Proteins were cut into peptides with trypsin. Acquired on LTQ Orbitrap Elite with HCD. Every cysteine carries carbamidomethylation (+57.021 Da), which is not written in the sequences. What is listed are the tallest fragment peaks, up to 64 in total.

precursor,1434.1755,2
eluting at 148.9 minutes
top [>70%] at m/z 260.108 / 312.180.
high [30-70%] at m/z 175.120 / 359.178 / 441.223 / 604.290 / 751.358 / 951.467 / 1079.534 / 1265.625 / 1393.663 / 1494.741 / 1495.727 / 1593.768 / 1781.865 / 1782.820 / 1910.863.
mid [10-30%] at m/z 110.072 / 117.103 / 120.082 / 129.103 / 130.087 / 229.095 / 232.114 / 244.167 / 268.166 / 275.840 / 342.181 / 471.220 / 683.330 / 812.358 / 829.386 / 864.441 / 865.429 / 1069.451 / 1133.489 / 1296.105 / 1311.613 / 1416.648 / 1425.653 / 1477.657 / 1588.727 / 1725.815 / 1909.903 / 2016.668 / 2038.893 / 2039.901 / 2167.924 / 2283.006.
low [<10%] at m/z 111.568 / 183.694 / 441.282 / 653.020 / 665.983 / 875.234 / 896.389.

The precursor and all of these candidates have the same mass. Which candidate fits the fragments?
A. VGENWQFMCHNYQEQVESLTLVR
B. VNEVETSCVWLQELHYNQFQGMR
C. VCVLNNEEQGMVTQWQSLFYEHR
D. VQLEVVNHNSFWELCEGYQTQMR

Select C (VCVLNNEEQGMVTQWQSLFYEHR).

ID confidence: confident, 99%
Fragment assignments: 110.072: immonium H, 120.082: immonium F, 175.120: y1, 229.095: int NN, 232.114: a2, 260.108: b2, 312.180: y2, 342.181: int LNN, 359.178: b3, 441.223: y3, 471.220: int LNNE, 604.290: y4, 683.330: b6-17, 751.358: y5, 812.358: b7-17, 829.386: b7, 864.441: y6, 951.467: y7, 1069.451: b9-17, 1079.534: y8, 1265.625: y9, 1296.105: y21-17(2+), 1393.663: y10, 1425.653: prec-17(2+), 1494.741: y11, 1593.768: y12, 1781.865: y14, 1909.903: y15